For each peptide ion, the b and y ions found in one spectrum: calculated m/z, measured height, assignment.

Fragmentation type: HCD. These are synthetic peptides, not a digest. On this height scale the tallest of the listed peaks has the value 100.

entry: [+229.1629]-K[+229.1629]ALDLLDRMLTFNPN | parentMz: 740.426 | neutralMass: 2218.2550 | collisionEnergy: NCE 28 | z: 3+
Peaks
230.114/80 (y2)
344.156/8 (y3)
386.278/3 (b3^2)
443.792/23 (b4^2)
491.225/2 (y4)
500.334/4 (b5^2)
556.876/2 (b6^2)
592.273/2 (y5)
614.389/6 (b7^2)
692.440/2 (b8^2)
757.960/2 (b9^2)
814.502/12 (b10^2)
865.026/11 (b11^2)
886.576/2 (b4)
938.560/17 (b12^2)
995.582/100 (b13^2)
1333.693/5 (y11)
$$$$

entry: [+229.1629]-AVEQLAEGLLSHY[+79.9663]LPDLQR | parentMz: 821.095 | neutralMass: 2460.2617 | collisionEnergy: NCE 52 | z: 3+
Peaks
175.119/46 (y1)
301.207/78 (b1)
303.178/11 (y2)
400.276/67 (b2)
416.262/55 (y3)
529.318/94 (b3)
531.289/3 (y4)
628.341/17 (y5)
657.377/100 (b4)
741.425/6 (y6)
770.461/27 (b5)
841.498/11 (b6)
970.541/6 (b7)
984.455/2 (y7)
1027.562/8 (b8)
1140.646/1 (b9)
$$$$

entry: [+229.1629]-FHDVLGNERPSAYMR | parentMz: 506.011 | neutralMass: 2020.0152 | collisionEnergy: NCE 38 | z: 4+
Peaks
175.119/19 (y1)
235.115/1 (y3^2)
257.652/44 (b2^2)
306.159/3 (y2)
315.166/100 (b3^2)
362.676/2 (y6^2)
364.700/7 (b4^2)
377.239/29 (b1)
440.727/8 (y7^2)
469.223/2 (y3)
505.248/3 (y8^2)
506.774/2 (b7^2)
514.298/15 (b2)
540.260/2 (y4)
562.269/4 (y9^2)
571.296/1 (b8^2)
590.780/55 (y10^2)
627.292/3 (y5)
629.324/36 (b3)
647.322/52 (y11^2)
696.856/14 (y12^2)
697.873/5 (b10^2)
724.345/29 (y6)
728.393/4 (b4)
754.370/9 (y13^2)
$$$$

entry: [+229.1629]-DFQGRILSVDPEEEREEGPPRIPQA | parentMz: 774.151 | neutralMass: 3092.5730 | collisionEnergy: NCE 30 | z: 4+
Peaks
315.166/7 (y3)
680.875/100 (b10^2)
689.857/13 (y12^2)
753.708/7 (b17^3)
754.379/13 (y13^2)
858.444/7 (b13^2)
867.426/53 (y15^2)
$$$$

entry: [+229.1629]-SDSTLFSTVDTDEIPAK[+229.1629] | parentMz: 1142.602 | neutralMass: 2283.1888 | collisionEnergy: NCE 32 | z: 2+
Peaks
317.202/3 (b1)
376.276/20 (y1)
432.229/19 (b2)
447.313/2 (y2)
519.261/5 (b3)
544.366/100 (y3)
620.309/12 (b4)
657.450/12 (y4)
733.393/19 (b5)
786.492/14 (y5)
880.461/19 (b6)
901.519/3 (y6)
967.493/7 (b7)
1002.567/13 (y7)
1068.541/6 (b8)
1117.594/9 (y8)
1167.609/5 (b9)
1216.662/3 (y9)
1282.636/11 (b10)
1317.710/3 (y10)
1383.684/1 (b11)
1404.742/4 (y11)
1498.711/5 (b12)
1551.810/2 (y12)
1627.754/5 (b13)
1740.838/5 (b14)
$$$$

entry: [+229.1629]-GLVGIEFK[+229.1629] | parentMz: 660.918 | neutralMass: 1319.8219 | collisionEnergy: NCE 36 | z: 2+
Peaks
287.192/34 (b1)
376.276/43 (y1)
400.276/95 (b2)
499.344/62 (b3)
523.344/52 (y2)
556.366/50 (b4)
652.387/64 (y3)
669.450/40 (b5)
765.471/15 (y4)
798.492/54 (b6)
822.492/100 (y5)
921.561/49 (y6)
945.561/20 (b7)
1034.645/12 (y7)
$$$$

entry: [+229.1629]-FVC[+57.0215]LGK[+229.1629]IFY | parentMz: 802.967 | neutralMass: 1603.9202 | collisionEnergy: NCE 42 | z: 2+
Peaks
182.081/1 (y1)
329.150/3 (y2)
377.239/100 (b1)
476.307/54 (b2)
582.354/51 (b6^2)
636.338/67 (b3)
638.896/10 (b7^2)
712.430/3 (b8^2)
749.422/25 (b4)
799.492/9 (y4)
806.443/25 (b5)
856.513/23 (y5)
969.597/10 (y6)
1129.628/12 (y7)
1228.696/8 (y8)
$$$$

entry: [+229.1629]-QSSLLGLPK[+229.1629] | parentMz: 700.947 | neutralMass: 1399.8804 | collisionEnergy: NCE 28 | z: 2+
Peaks
358.229/21 (b1)
376.276/8 (y1)
445.261/10 (b2)
473.328/100 (y2)
532.293/19 (b3)
586.413/6 (y3)
643.434/25 (y4)
645.377/26 (b4)
756.518/14 (y5)
758.461/23 (b5)
815.482/41 (b6)
869.602/5 (y6)
928.567/37 (b7)
956.634/6 (y7)
1043.666/12 (y8)
$$$$

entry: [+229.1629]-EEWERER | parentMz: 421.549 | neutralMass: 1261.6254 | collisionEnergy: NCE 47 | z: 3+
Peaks
175.119/100 (y1)
230.635/14 (y3^2)
295.156/2 (y4^2)
304.162/42 (y2)
359.213/93 (b1)
388.196/13 (y5^2)
452.717/4 (y6^2)
460.263/45 (y3)
488.255/57 (b2)
589.305/1 (y4)
674.335/5 (b3)
775.385/2 (y5)
803.377/2 (b4)
$$$$

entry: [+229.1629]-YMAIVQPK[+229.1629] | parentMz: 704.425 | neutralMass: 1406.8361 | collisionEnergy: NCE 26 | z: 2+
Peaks
376.276/8 (y1)
393.234/30 (b1)
473.328/100 (y2)
524.274/24 (b2)
595.311/33 (b3)
601.387/27 (y3)
700.456/34 (y4)
708.395/45 (b4)
807.464/40 (b5)
813.540/16 (y5)
884.577/20 (y6)
935.522/65 (b6)
1015.617/21 (y7)
$$$$

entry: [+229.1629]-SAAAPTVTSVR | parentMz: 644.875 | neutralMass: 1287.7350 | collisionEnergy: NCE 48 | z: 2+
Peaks
175.119/65 (y1)
274.187/9 (y2)
281.171/2 (y5^2)
317.202/37 (b1)
361.219/7 (y3)
388.239/47 (b2)
459.276/78 (b3)
462.267/7 (y4)
530.314/100 (b4)
561.336/5 (y5)
627.366/5 (b5)
662.383/3 (y6)
728.414/23 (b6)
759.436/9 (y7)
827.482/2 (b7)
830.473/3 (y8)
901.510/3 (y9)
928.530/1 (b8)
972.547/3 (y10)
1015.562/2 (b9)
$$$$

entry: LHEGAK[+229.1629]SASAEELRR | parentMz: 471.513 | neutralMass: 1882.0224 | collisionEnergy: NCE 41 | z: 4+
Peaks
175.119/100 (y1)
222.656/41 (y3^2)
251.150/90 (b2)
287.177/22 (y4^2)
380.193/19 (b3)
387.217/6 (y6^2)
430.733/5 (y7^2)
459.267/7 (y10^3)
466.251/7 (y8^2)
482.946/8 (y11^3)
501.953/87 (y12^3)
509.767/18 (y9^2)
544.967/90 (y13^3)
573.347/13 (y4)
702.389/14 (y5)
773.426/8 (y6)
860.458/7 (y7)
$$$$

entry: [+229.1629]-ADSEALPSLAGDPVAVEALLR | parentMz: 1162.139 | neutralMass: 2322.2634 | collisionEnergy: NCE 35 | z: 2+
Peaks
175.119/7 (y1)
288.203/1 (y2)
301.207/5 (b1)
401.287/1 (y3)
416.234/19 (b2)
472.324/9 (y4)
503.266/5 (b3)
601.367/3 (y5)
632.309/25 (b4)
700.435/2 (y6)
703.346/56 (b5)
771.472/3 (y7)
816.430/64 (b6)
913.483/2 (b7)
967.594/100 (y9)
1000.515/4 (b8)
1082.620/2 (y10)
1113.599/4 (b9)
1139.642/7 (y11)
1184.636/5 (b10)
1210.679/8 (y12)
1241.657/1 (b11)
1323.763/3 (y13)
1356.684/26 (b12)
1410.795/4 (y14)
1507.848/56 (y15)
1552.806/1 (b14)
1620.932/7 (y16)
1691.969/6 (y17)
1821.012/2 (y18)
1908.044/6 (y19)
$$$$

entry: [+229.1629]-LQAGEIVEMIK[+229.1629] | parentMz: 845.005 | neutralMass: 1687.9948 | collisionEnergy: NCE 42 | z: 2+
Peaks
343.254/100 (b1)
376.276/61 (y1)
471.313/52 (b2)
489.360/19 (y2)
542.350/15 (b3)
599.371/12 (b4)
620.400/17 (y3)
728.414/50 (b5)
749.443/12 (y4)
841.498/21 (b6)
848.511/8 (y5)
940.567/12 (b7)
961.595/3 (y6)
1069.609/16 (b8)
1147.659/3 (y8)
1200.650/5 (b9)
1218.697/2 (y9)
$$$$